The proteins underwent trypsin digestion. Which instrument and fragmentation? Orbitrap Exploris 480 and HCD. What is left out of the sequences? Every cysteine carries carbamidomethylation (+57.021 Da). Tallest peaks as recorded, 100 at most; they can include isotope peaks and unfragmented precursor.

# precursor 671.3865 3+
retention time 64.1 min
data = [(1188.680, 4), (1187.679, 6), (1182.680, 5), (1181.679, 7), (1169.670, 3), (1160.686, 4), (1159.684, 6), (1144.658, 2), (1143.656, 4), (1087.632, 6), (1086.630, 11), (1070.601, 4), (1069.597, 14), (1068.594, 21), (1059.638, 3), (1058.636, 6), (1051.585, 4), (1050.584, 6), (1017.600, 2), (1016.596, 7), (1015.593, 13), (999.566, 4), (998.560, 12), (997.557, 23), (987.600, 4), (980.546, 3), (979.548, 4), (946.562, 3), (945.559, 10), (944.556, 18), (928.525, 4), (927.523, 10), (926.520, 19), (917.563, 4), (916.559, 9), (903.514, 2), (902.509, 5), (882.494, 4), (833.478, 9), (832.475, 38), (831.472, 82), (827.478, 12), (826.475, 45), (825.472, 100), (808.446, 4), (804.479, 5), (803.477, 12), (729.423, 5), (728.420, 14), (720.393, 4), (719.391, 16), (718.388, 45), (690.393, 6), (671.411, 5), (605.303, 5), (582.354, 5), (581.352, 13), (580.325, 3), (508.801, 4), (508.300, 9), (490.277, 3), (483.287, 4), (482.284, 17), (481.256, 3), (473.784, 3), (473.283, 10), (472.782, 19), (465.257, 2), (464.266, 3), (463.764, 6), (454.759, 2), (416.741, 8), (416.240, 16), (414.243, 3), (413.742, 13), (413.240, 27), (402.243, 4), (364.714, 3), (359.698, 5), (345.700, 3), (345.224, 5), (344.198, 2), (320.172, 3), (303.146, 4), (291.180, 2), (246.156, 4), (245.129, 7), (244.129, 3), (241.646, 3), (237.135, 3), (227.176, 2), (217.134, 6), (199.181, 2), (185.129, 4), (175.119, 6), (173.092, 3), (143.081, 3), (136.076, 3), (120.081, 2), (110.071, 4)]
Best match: YRPTSLIIAATPFVHVAR
ID confidence: 99%
Could also be: nothing close
Modified residues: none | Elemental formula: C94H150N26O23 | Calculated mass: 2011.1367 Da | Bond coverage: 14 of 17 | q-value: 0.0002
Peak assignments: immonium H at 110.071; immonium F at 120.081; immonium Y at 136.076; int(AA) at 143.081; int(AT) at 173.092; y1 at 175.119; int(IA) at 185.129; int(LI-CO) at 199.181; int(PF-CO) at 217.134; int(LI) at 227.176; int(VH) at 237.135; y4++ at 241.646; int(AAT) at 244.129; int(PF) at 245.129; y2 at 246.156; y5++ at 291.180; b2-NH3 at 303.146; b2 at 320.172; int(PFV) at 344.198; y3 at 345.224; b6++ at 359.698; y6++ at 364.714; y7++ at 413.240; y7++ iso1 at 413.742; y7++ iso2 at 414.243; b7++ at 416.240; b7++ iso1 at 416.741; y8-H2O++ at 454.759; y8++ at 463.764; y8++ iso1 at 464.266; y4-NH3 at 465.257; b8++ at 472.782; b8++ iso1 at 473.283; b8++ iso2 at 473.784; int(PFVH) at 481.256; y4 at 482.284; y4 iso1 at 483.287; y9-H2O++ at 490.277; b9++ at 508.300; b9++ iso1 at 508.801; int(PFVHV) at 580.325; y5 at 581.352; y5 iso1 at 582.354; b5 at 605.303; a6 at 690.393; b6 at 718.388; b6 iso1 at 719.391; b6 iso2 at 720.393; y6 at 728.420; y6 iso1 at 729.423; a7 at 803.477; a7 iso1 at 804.479; y7-NH3 at 808.446; y7 at 825.472; y7 iso1 at 826.475; y7 iso2 at 827.478; b7 at 831.472; b7 iso1 at 832.475; b7 iso2 at 833.478; a8 at 916.559; a8 iso1 at 917.563; y8 at 926.520; y8 iso1 at 927.523; y8 iso2 at 928.525; b8 at 944.556; b8 iso1 at 945.559; b8 iso2 at 946.562; y9-H2O at 979.548; y9-H2O iso1 at 980.546; a9 at 987.600; y9 at 997.557; y9 iso1 at 998.560; y9 iso2 at 999.566; b9 at 1015.593; b9 iso1 at 1016.596; b9 iso2 at 1017.600; y10-H2O at 1050.584; y10-H2O iso1 at 1051.585; a10 at 1058.636; a10 iso1 at 1059.638; y10 at 1068.594; y10 iso1 at 1069.597; y10 iso2 at 1070.601; b10 at 1086.630; b10 iso1 at 1087.632; a11 at 1159.684; a11 iso1 at 1160.686; b11-H2O at 1169.670; y11 at 1181.679; y11 iso1 at 1182.680; b11 at 1187.679; b11 iso1 at 1188.680